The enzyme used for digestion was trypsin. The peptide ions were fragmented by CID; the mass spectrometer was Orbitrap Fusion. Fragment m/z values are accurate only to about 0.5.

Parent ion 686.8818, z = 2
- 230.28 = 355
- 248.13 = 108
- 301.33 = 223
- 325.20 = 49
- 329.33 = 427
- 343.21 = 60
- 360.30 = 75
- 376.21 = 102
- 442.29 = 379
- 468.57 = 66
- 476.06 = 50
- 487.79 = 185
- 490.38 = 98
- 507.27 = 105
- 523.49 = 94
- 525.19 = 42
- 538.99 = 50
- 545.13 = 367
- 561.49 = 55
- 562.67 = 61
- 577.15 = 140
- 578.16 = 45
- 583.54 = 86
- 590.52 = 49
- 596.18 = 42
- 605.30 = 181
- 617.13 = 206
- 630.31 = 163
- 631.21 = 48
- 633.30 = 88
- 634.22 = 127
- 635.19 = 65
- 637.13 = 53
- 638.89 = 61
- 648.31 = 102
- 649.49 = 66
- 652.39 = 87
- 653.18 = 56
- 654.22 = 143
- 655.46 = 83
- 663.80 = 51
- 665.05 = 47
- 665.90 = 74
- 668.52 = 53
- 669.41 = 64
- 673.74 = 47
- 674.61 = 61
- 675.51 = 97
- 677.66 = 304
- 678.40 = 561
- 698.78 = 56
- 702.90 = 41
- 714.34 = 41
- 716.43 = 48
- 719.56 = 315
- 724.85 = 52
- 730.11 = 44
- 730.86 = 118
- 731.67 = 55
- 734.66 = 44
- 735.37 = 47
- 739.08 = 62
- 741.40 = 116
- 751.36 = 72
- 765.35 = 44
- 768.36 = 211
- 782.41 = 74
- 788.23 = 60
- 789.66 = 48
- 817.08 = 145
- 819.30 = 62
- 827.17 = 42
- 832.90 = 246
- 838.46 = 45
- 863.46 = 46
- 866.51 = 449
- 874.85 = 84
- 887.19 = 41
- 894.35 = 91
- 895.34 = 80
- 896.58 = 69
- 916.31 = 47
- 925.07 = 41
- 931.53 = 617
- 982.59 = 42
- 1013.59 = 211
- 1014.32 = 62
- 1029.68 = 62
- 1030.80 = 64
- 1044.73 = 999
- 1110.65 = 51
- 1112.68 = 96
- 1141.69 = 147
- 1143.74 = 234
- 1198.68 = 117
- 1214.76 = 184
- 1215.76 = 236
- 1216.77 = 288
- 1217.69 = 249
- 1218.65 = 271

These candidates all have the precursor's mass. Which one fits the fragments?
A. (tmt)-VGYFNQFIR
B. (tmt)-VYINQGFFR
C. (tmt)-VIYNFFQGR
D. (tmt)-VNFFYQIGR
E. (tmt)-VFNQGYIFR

(tmt)-VIYNFFQGR (C). b and y ions matched to peaks: 4 for A, 7 for B, 14 for C, 5 for D and 6 for E.

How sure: 0.99
Annotation: a(1) at 301.33, b(1) at 329.33, y(3)-NH3 at 343.21, y(3) at 360.30, b(2) at 442.29, y(4)-NH3 at 490.38, y(4) at 507.27, b(3) at 605.30, y(5) at 654.22, p-H2O++ at 677.66, b(4) at 719.56, y(6)-NH3 at 751.36, y(6) at 768.36, b(5) at 866.51, y(7) at 931.53, b(6) at 1013.59, y(8) at 1044.73, b(7) at 1141.69, b(8) at 1198.68